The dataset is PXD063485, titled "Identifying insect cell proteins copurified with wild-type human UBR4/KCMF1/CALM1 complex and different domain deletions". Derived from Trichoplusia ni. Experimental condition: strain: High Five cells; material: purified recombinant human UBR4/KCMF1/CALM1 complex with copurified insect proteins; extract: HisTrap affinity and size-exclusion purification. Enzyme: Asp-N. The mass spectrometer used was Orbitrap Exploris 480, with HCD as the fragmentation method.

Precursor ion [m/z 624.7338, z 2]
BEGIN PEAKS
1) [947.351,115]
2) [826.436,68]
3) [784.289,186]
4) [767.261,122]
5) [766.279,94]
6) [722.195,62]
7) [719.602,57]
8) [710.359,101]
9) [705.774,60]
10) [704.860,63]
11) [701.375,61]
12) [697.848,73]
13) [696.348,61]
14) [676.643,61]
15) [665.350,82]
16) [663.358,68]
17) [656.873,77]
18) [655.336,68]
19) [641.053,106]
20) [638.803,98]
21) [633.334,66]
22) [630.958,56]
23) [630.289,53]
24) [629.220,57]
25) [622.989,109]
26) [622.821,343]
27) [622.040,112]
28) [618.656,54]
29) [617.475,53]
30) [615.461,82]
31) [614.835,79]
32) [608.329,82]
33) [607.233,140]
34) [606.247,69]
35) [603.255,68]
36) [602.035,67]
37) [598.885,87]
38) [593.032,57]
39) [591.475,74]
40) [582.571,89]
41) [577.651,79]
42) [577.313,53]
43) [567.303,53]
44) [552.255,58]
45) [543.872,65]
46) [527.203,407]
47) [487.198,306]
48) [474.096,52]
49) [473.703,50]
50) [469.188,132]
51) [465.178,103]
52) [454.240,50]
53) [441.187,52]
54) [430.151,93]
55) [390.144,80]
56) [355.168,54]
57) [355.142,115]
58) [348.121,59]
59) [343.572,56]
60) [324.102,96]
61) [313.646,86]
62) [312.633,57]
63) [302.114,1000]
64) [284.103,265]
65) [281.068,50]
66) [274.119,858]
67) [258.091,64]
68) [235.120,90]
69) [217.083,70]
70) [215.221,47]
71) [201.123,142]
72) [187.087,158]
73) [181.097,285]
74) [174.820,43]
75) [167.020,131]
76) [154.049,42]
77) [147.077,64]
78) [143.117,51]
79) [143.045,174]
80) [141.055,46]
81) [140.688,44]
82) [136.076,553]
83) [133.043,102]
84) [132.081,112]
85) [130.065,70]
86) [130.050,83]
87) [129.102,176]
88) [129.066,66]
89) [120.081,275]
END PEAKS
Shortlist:
1. DWYC[+57.0215]PPC[+57.0215]NH (very strong)
Calculated monoisotopic mass: 1247.4488 Da
Error: +3.4 ppm
Explained intensity: 40%
Bond coverage: 5 of 8
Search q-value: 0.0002
Organism: Trichoplusia ni
Neutral mass: 1247.453 Da
What each peak is:
  133.043 C(cam) immonium
  136.076 Y immonium
  274.119 a2
  284.103 b2-H2O
  302.114 b2
  312.633 y5^2+
  355.142 int(C[+57.0215]PP)
  430.151 y3
  465.178 b3
  469.188 int(PPC[+57.0215]N)
  527.203 y4
  607.233 y5-NH3
  767.261 y6-NH3
  784.289 y6
  947.351 y7